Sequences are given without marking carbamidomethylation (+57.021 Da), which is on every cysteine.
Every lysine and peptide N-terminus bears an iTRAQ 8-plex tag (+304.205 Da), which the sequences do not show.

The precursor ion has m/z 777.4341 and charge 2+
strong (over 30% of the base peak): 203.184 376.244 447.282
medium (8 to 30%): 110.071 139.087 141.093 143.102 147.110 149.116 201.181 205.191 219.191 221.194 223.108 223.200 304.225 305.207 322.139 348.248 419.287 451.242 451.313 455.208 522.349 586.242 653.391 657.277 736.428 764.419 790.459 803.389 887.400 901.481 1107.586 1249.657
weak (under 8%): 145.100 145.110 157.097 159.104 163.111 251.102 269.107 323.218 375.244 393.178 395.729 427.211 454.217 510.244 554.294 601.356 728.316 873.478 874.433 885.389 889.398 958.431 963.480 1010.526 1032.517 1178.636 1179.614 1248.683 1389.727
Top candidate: AAPGYHMAK (confident, 99%)
Modified residues: only the fixed ones
Error: -7.0 ppm
Residues the ladder does not order: none
Identified fragments: 110.071 immonium H; 269.107 int HM; 348.248 a1; 376.244 b1; 395.729 y4^2; 419.287 a2; 447.282 b2; 451.242 b6^2; 451.313 y1; 522.349 y2; 554.294 y7^2; 586.242 int PGYHM; 601.356 b4; 653.391 y3; 657.277 int PGYHMA; 736.428 a5; 764.419 b5; 790.459 y4; 873.478 a6; 901.481 b6; 1010.526 y6; 1032.517 b7; 1107.586 y7; 1178.636 y8

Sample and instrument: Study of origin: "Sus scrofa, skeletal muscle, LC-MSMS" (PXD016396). The origin of the sample is Sus scrofa domesticus. Muscle lysed in SDS/urea buffer with PMSF, reduced with TCEP, alkylated with iodoacetamide, trypsin digested, iTRAQ 8-plex labelled, pooled and fractionated; nano-LC-MS/MS on an Orbitrap instrument. Experimental condition: run type: fraction series; strain: Duroc x Landrace x Large White crossbred; material: longissimus dorsi skeletal muscle; multiplexed diets: control (1.31% lysine), lysine deficiency (0.83% lysine), lysine rescue, pooled reference; fraction: 14. Enzyme used for proteolysis: trypsin. Instrument: Orbitrap Fusion; fragmentation: HCD.